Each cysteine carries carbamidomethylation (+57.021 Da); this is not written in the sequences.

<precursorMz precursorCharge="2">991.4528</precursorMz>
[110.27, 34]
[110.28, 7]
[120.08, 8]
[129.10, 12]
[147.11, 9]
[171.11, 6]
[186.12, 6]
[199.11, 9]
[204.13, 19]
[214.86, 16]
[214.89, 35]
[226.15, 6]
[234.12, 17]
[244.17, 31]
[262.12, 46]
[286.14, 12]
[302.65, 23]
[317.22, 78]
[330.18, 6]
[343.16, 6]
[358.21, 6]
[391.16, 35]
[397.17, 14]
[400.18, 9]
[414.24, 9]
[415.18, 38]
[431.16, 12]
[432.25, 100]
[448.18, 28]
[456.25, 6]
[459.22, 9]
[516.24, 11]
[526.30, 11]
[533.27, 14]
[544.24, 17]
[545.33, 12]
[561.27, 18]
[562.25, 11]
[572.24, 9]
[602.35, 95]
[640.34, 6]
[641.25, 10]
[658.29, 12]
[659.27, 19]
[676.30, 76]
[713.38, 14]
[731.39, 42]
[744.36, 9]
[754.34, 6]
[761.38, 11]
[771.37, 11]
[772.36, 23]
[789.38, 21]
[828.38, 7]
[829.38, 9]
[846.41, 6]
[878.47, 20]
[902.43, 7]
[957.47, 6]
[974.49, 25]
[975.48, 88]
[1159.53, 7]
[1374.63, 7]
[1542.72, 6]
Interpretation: TPNSYM[Oxidation]LEQFDNPANPK
ID confidence: strong, 90%
Modified residues: oxidation on M6 | Monoisotopic mass: 1980.8887 Da | From protein: Cysteine synthase (LOC100839817, I1HC84) | Protein's organism: Brachypodium distachyon
Fragment ions: y2 at 244.17, y1-H2O at 129.10, y5 at 526.30, b4 at 400.18, b2 at 199.11, y1 at 147.11, F immonium at 120.08, y8 at 902.43, y10 at 1159.53, y6 at 640.34, y2-H2O at 226.15, y3 at 358.21, a2 at 171.11

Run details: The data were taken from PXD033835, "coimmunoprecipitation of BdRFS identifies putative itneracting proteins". Organism(s): Brachypodium distachyon. Sample conditions: material: leaf; health: healthy; extract: co-immunoprecipitation eluate, in-gel trypsin digest. The protein sample was treated with trypsin for digestion. Fragment spectra were generated by HCD and measured on Q Exactive HF.